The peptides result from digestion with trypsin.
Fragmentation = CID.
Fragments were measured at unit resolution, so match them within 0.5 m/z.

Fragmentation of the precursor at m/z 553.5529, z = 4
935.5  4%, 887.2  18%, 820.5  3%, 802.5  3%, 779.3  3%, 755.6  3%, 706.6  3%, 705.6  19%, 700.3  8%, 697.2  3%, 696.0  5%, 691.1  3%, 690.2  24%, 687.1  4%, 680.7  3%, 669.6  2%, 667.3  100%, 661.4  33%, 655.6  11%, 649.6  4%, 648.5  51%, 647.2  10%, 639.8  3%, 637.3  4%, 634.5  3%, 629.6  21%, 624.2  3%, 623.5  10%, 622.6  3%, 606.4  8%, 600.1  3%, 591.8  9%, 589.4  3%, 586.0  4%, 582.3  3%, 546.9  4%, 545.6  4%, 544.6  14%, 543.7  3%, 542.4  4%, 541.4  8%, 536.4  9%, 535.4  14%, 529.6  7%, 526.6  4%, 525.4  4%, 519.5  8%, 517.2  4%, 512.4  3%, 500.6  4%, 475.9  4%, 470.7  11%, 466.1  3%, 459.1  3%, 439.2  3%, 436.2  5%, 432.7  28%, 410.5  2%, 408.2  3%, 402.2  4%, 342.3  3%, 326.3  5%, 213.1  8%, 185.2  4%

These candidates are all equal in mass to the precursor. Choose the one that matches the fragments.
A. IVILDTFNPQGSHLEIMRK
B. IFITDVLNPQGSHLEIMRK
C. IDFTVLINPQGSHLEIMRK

A

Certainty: 0.99
What each peak is:
y11(2+): 648.5
y11(3+): 432.7
y12(2+): 705.6
y12(3+): 470.7
y15(2+): 887.2
y16(3+): 629.6
y17(3+): 667.3
y18(3+): 700.3
b2: 213.1
b3: 326.3
b4: 439.2
b6: 655.6
b7: 802.5
a2: 185.2